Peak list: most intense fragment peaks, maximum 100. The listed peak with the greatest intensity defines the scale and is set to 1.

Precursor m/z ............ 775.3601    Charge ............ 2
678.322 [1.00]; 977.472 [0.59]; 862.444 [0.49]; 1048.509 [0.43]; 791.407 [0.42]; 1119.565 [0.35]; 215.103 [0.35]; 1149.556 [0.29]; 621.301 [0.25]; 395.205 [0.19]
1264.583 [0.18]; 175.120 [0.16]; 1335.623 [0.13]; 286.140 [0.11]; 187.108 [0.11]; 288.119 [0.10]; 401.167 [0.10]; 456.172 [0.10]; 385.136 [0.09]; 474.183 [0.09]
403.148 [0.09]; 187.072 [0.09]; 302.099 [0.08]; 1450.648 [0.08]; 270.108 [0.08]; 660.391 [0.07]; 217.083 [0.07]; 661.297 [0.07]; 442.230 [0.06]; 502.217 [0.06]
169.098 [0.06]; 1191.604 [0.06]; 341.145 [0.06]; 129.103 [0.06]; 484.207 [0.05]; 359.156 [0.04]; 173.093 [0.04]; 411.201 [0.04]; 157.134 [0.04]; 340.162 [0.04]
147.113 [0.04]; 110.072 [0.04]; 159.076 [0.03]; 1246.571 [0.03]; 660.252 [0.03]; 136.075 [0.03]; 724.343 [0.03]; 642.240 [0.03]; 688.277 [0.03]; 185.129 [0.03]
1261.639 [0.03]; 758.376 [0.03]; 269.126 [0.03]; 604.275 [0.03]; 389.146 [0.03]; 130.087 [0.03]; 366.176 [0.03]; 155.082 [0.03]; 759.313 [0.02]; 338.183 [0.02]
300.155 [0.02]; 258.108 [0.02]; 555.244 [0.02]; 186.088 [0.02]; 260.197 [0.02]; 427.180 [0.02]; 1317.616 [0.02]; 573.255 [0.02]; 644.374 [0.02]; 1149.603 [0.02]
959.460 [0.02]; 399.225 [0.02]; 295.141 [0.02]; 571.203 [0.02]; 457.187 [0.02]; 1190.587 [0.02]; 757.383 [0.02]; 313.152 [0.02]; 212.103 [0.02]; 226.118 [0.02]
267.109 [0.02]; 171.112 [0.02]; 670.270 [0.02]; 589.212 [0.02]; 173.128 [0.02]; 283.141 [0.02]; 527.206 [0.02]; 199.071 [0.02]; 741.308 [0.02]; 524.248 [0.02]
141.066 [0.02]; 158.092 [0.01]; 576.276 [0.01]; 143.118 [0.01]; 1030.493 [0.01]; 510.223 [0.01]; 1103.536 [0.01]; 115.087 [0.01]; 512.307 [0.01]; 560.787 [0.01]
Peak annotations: imm(Y) (136.075), internal LG-CO (143.118), internal GP (155.082), internal AL-CO (157.134), y1-NH3+ (158.092), internal DA-CO (159.076), internal LG (171.112), internal TA (173.093), y1+ (175.120), internal AL (185.129), internal DA (187.072), a2+ (187.108), internal DT-H2O (199.071), b2+ (215.103), internal DT (217.083), internal ADA (258.108), internal ADT-H2O (270.108), b3+ (286.140), internal ADT (288.119), internal DAL (300.155), internal DAD (302.099), y2+ (338.183), internal GPEG (341.145), internal ADTA (359.156), y3+ (395.205), b4+ (401.167), internal DADT (403.148), b5-H2O+ (484.207), b5+ (502.217), y4+ (524.248), b6-H2O+ (555.244), b6+ (573.255), y5-NH3+ (604.275), y5+ (621.301), y6-NH3+ (661.297), b7-H2O+ (670.270), y6+ (678.322), b7+ (688.277), b8-H2O+ (741.308), b8+ (759.313), y7+ (791.407), y8+ (862.444), y9-H2O+ (959.460), y9+ (977.472), y10-H2O+ (1030.493), y10+ (1048.509), y11+ (1149.556), y12-H2O+ (1246.571), y12+ (1264.583), y13-H2O+ (1317.616), y13+ (1335.623), y14+ (1450.648)
ID: VDADTADALGPEGYR (confidence 0.99)
Calculated mass: 1548.7056 Da | Mass error: +0.0 ppm | Intensity explained: 77% | Bond coverage: 14 of 14 | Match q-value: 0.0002 | Protein's organism: Streptomyces rimosus | Neutral mass: 1548.706 Da | Residues whose order the peaks leave open: none

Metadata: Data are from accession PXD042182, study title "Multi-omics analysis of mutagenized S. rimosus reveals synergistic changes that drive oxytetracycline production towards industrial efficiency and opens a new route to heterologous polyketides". Organism of origin: Streptomyces rimosus subsp. rimosus. Multi-omics comparison of wild-type Streptomyces rimosus with a classical-mutagenesis oxytetracycline hyperproducer, and a derivative in which the oxytetracycline cluster was deleted, grown in mannitol minimal medium. Label-free proteomes were taken during the oxytetracycline production phase (24 h) in biological triplicates. The runs here are MaxQuant peak-list partitions that each contain spectra from all samples. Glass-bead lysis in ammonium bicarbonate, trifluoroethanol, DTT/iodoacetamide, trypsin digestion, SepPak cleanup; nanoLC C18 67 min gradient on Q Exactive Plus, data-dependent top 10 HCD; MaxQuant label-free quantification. Recorded for this sample: material: cells. Digestion protease: trypsin. These are deconvoluted peaks, so an ion of higher charge, the precursor included, can appear at its 1+ m/z.